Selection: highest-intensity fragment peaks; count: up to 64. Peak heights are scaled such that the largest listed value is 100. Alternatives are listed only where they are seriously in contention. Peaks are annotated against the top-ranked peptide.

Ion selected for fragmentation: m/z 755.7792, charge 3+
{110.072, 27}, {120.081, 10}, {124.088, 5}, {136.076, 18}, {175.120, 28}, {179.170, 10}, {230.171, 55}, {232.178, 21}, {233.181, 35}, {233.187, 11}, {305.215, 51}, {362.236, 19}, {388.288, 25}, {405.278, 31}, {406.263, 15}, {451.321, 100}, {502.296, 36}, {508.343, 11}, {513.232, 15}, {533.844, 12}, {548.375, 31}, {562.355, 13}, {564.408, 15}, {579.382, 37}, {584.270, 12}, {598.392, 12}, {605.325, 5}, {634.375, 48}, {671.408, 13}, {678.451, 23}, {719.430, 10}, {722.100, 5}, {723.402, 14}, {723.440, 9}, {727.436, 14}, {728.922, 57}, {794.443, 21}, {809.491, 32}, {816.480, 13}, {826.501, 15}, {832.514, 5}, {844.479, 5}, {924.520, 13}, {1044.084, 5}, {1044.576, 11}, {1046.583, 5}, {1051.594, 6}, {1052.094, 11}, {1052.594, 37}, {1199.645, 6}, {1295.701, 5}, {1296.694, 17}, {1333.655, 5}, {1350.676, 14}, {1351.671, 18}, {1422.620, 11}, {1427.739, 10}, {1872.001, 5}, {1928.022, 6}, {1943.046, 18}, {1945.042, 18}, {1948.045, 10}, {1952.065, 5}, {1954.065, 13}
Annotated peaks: 451.321 (y1) | 579.382 (y2) | 678.451 (y3) | 809.491 (y4) | 924.520 (y5) | 1199.645 (y7) | 816.480 (y8++) | 406.263 (b1) | 634.375 (b3) | 533.844 (b4++) | 671.408 (b6++) | 728.922 (b7++) | 794.443 (b8++) | 562.355 (y2-NH3) | 120.081 (F immonium) | 305.215 (intact tag)
Top hit: (+304.21)-TLDK(+304.21)FQDMVQK(+304.21) [0.99]
Mods: a TMTpro tag on the N-terminus, a TMTpro tag on K4 and a TMTpro tag on K11
Calculated monoisotopic mass: 2264.3020 Da
Precursor mass error: +6.1 ppm
Explained intensity: 39%
Backbone bonds with an ion: 8 of 10
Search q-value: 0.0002
Stretches of unproven order: L2-D3, F5-Q6

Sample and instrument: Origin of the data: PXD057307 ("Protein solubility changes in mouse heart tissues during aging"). Species of origin: Mus musculus. Recorded for this sample: material: heart tissue; fraction: 31. The digestion used trypsin. Recorded with HCD fragmentation (instrument: Q Exactive HF).